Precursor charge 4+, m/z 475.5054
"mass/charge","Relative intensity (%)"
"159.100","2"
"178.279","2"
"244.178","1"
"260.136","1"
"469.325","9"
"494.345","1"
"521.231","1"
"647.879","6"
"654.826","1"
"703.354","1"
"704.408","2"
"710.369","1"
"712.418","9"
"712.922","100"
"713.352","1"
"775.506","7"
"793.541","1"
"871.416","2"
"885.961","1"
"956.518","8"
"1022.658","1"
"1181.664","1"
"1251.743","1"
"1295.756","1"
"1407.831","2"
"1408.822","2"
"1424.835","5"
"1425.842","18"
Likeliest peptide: IILHNTM(ox)ESLLERGEK (tentative)
Assignments: [(260.136, "z2+"), (494.345, "c4+")]

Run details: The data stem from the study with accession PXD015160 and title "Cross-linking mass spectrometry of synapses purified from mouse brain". Organism: Mus musculus. The sample: material: hippocampal synaptosomes; treatment: DSSO cross-linking. Cleaved with trypsin. MS instrument: LTQ Orbitrap | fragmentation: ETD.